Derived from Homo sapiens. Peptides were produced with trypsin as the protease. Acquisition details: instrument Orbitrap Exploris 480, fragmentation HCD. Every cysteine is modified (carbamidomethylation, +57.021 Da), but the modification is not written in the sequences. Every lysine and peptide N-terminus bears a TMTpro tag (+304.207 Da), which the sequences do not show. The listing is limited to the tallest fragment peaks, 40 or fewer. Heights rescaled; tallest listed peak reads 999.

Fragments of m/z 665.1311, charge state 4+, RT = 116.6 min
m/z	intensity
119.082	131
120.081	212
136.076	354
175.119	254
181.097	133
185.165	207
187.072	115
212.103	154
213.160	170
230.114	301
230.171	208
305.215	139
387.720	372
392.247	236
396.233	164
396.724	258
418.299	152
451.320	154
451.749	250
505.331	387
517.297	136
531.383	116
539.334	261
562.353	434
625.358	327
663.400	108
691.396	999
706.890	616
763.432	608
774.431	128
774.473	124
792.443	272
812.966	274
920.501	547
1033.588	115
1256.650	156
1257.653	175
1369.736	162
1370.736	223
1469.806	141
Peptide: SLGETQLVLYGDVEELKR
Probability correct: 0.99
Formula: C106[13C]14H199N25[15N]4O37
Calculated mass: 2656.4933 Da
Share of listed intensity explained: 68%
Backbone bonds with an ion: 12 of 17
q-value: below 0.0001
Protein: Cytoskeleton-associated protein 4 (CKAP4, Q07065)
Protein positions: 474-491
Precursor neutral mass: 2656.495 Da
Peak labels: imm Y at 136.076; y1 at 175.119; internal LV-CO at 185.165; internal GE at 187.072; internal TQ-H2O at 212.103; internal LV at 213.160; internal TQ at 230.114; intact tag at 305.215; b1 at 392.247; b2 at 505.331; y6^2+ at 539.334; b3 at 562.353; y8^2+ at 625.358; a4 at 663.400; b4 at 691.396; y9^2+ at 706.890; y10^2+ at 763.432; b5-H2O at 774.431; b5 at 792.443; y11^2+ at 812.966; b6 at 920.501; b7 at 1033.588